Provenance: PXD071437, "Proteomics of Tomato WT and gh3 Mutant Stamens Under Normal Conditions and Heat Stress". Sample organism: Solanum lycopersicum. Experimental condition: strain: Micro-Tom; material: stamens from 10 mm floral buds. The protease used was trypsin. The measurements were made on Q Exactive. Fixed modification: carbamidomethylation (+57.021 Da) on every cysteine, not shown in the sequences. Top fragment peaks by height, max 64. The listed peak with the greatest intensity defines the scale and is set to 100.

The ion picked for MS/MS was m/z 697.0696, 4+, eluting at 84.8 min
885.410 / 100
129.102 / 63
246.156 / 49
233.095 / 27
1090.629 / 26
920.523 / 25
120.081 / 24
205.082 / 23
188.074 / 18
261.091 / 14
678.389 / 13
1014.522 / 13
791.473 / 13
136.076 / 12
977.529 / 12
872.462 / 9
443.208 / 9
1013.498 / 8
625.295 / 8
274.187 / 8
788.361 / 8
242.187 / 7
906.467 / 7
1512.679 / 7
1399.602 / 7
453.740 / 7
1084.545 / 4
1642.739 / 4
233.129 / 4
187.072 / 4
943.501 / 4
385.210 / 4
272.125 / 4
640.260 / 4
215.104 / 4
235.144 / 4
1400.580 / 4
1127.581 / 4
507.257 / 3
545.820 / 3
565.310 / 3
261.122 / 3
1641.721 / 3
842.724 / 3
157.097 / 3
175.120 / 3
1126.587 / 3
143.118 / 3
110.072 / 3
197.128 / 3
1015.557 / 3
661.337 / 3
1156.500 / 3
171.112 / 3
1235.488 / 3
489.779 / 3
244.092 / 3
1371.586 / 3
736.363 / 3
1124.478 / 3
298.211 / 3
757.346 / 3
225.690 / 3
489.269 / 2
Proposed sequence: MEDQDAFERDFFQLKPYYTDAR
Probability correct: 0.90
Chemical formula: C125H177N31O40S; Monoisotopic mass: 2784.2490 Da; Error: +0.1 ppm; Explained intensity: 47%; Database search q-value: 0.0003; Source protein: PCI domain-containing protein (A0A3Q7HUN1); Residues: 75-96; Organism: Solanum lycopersicum; Residues the ladder does not order: M1-E2, D3-Q13, Y18-D20
Peak labels:
imm(F): 120.081
imm(Y): 136.076
y1: 175.120
internal DA: 187.072
a2: 233.095
internal PY-CO: 233.129
internal LK: 242.187
internal DQ: 244.092
y2: 246.156
b2: 261.091
internal PY: 261.122
y7^2: 443.208
y8^2: 507.257
y5: 625.295
internal PYYTD: 640.260
y6: 788.361
y7: 885.410
y8: 1013.498
y9: 1126.587
y9 isotope: 1127.581
Probably co-isolated: VNHTLLLELGVDA, charge 2, m/z 697.39; its peaks: y2 205.082, b5 565.310, b6 678.389, b7 791.473, b8 920.523, b10 1090.629